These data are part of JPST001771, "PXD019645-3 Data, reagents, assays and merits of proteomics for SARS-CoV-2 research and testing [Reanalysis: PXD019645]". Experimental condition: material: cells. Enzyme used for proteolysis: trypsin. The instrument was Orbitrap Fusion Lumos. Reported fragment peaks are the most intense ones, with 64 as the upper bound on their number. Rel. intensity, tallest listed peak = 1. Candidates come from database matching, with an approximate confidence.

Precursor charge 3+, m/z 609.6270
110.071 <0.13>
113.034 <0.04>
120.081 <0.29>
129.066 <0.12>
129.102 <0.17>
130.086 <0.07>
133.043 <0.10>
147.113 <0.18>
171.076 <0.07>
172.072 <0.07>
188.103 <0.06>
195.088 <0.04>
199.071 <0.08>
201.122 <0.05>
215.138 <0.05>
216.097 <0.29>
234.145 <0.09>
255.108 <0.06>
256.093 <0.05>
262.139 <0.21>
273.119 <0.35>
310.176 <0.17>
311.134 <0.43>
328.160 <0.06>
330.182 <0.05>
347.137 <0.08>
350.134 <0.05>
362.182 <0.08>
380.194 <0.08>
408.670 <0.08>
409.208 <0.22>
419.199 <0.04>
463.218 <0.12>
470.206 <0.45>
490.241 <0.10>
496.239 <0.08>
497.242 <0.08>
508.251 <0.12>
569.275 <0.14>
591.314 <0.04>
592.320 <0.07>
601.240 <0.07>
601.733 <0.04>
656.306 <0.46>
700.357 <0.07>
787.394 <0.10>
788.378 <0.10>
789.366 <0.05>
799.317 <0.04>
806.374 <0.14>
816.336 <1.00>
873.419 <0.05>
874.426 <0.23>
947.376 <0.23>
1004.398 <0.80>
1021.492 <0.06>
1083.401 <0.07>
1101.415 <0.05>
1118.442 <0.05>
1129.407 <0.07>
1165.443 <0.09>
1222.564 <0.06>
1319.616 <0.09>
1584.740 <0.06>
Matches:
#1 EIHGAPSNFSSSHLESK | near certain
Mass error: -0.2 ppm
Matched intensity: 25%
Bonds covered: 10 of 16
Observed mass: 1825.859 Da
Fragment annotation:
110.071 <0.13> immonium H
113.034 <0.04> n/a
120.081 <0.29> immonium F
129.066 <0.12> n/a
129.102 <0.17> y(1)-H2O
130.086 <0.07> y(1)-NH3
133.043 <0.10> n/a
147.113 <0.18> y(1)
171.076 <0.07> n/a
172.072 <0.07> n/a
188.103 <0.06> n/a
195.088 <0.04> n/a
199.071 <0.08> n/a
201.122 <0.05> n/a
215.138 <0.05> a(2)
216.097 <0.29> n/a
234.145 <0.09> y(2)
255.108 <0.06> n/a
256.093 <0.05> n/a
262.139 <0.21> n/a
273.119 <0.35> n/a
310.176 <0.17> n/a
311.134 <0.43> n/a
328.160 <0.06> n/a
330.182 <0.05> n/a
347.137 <0.08> n/a
350.134 <0.05> n/a
362.182 <0.08> b(3)-H2O
380.194 <0.08> b(3)
408.670 <0.08> n/a
409.208 <0.22> n/a
419.199 <0.04> b(4)-H2O
463.218 <0.12> n/a
470.206 <0.45> n/a
490.241 <0.10> b(5)-H2O
496.239 <0.08> n/a
497.242 <0.08> n/a
508.251 <0.12> b(5)
569.275 <0.14> n/a
591.314 <0.04> n/a
592.320 <0.07> n/a
601.240 <0.07> n/a
601.733 <0.04> n/a
656.306 <0.46> n/a
700.357 <0.07> y(6)
787.394 <0.10> y(7)
788.378 <0.10> b(8)-H2O
789.366 <0.05> n/a
799.317 <0.04> n/a
806.374 <0.14> b(8)
816.336 <1.00> n/a
873.419 <0.05> n/a
874.426 <0.23> y(8)
947.376 <0.23> n/a
1004.398 <0.80> n/a
1021.492 <0.06> y(9)
1083.401 <0.07> n/a
1101.415 <0.05> n/a
1118.442 <0.05> n/a
1129.407 <0.07> n/a
1165.443 <0.09> n/a
1222.564 <0.06> y(11)
1319.616 <0.09> y(12)
1584.740 <0.06> y(15)